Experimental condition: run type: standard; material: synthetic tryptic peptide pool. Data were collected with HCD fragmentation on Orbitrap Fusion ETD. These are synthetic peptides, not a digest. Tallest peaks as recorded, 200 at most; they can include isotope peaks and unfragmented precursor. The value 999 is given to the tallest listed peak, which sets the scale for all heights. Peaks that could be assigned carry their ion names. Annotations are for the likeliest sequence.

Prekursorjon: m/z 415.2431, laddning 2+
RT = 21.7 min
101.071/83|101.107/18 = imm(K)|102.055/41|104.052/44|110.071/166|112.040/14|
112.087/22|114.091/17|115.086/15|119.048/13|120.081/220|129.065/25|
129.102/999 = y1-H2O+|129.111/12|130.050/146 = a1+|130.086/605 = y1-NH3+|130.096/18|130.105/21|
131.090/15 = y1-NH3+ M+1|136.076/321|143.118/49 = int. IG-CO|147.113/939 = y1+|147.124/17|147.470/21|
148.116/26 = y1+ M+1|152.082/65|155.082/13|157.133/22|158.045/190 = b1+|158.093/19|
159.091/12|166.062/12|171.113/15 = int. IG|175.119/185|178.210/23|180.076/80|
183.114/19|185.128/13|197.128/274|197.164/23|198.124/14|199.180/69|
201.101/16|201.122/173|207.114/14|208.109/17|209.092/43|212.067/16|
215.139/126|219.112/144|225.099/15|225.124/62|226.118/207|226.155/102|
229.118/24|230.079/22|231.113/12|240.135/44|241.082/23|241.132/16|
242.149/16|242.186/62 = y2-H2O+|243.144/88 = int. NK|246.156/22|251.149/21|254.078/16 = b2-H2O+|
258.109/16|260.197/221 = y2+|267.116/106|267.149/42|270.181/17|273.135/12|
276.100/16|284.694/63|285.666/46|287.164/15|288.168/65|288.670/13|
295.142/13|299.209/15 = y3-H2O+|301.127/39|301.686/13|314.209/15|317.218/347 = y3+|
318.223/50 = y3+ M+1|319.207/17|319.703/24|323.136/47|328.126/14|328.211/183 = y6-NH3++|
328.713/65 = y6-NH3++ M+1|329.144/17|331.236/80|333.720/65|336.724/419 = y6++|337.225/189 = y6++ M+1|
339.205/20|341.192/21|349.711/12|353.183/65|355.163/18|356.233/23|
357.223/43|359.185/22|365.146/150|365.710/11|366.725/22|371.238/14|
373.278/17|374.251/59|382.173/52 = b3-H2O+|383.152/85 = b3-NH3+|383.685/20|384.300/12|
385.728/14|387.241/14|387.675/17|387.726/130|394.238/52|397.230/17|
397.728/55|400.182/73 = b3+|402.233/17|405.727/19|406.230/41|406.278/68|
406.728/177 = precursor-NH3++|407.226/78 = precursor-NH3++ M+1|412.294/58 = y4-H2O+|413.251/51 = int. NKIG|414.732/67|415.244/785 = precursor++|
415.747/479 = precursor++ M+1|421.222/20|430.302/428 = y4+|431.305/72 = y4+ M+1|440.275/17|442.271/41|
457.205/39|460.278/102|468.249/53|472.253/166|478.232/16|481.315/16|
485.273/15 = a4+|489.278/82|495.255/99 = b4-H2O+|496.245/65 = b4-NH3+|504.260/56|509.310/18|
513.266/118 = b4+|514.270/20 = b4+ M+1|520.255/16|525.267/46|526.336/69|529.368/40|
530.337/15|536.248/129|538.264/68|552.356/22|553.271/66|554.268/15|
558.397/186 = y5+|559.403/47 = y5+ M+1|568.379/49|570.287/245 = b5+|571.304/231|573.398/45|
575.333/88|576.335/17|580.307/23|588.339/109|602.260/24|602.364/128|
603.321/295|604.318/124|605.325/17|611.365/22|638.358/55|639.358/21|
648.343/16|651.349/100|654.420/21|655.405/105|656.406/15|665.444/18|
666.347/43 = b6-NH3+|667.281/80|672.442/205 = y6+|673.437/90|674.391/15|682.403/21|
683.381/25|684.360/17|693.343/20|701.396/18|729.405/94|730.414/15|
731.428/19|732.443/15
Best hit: [Acetyl]-DNKIGIK
Probability correct: 90%
Mods: acetylation on the N-terminus
Calculated mass: 828.4705 Da
Error: +1.4 ppm